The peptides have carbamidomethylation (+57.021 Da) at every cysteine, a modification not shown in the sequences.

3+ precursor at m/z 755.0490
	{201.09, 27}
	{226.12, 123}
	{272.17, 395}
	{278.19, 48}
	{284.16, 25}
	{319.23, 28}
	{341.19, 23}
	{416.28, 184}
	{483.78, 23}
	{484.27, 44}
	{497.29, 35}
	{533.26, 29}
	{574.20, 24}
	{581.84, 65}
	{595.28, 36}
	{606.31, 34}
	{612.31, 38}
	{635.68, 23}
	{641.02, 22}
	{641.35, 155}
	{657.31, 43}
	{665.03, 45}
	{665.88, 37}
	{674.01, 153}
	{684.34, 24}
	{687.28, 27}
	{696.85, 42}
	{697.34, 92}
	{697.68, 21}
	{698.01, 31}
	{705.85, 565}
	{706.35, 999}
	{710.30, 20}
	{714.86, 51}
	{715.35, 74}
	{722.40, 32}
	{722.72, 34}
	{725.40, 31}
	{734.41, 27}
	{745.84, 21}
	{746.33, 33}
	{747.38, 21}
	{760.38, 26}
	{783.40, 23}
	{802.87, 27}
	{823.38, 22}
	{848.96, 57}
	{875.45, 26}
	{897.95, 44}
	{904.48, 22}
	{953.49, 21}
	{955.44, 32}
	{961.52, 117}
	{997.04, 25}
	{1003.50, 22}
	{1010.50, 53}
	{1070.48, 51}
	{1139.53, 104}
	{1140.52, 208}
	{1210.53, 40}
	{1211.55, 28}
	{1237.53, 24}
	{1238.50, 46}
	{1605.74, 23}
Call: ATAPQTQHVS[Phospho]PMR[Label:13C(6)]QVEPPAK[Label:2H(4)] (90%)
Molecular formula: C87[13C]6H150[2H]4N29O32PS
Monoisotopic mass: 2262.1225 Da
Precursor error: +1.2 ppm
Explained intensity: 21%
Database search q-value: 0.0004
From protein: Elongation factor 1-delta (EEF1D, P29692)
Location: 124-143
Fragment annotation: {"416.28": "y4", "674.01": "y17+++", "226.12": "b3-H2O", "961.52": "y17-H3PO4++", "581.84": "y10++", "848.96": "y15-H3PO4++", "1010.50": "y17++", "897.95": "y15++", "665.88": "y12-H3PO4++", "698.01": "y18+++ M+1", "319.23": "y3", "734.41": "y13-H3PO4++", "875.45": "b16-H3PO4++", "997.04": "y18-H3PO4++", "783.40": "y13++", "1003.50": "b10-H3PO4", "697.68": "y18+++"}

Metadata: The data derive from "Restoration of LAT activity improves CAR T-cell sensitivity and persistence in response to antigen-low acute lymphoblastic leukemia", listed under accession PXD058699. Species sampled: Homo sapiens. Recorded for this sample: strain: Jurkat (CD22BBz CAR clone) co-incubated with NALM6; material: cells; time: 15 min co-incubation; extract: phosphopeptides (TiO2 and Fe-NTA enrichment); fraction: high pH fraction 5. Digestion of the proteins employed trypsin. The mass spectrometer used was Q Exactive HF-X, with HCD as the fragmentation method.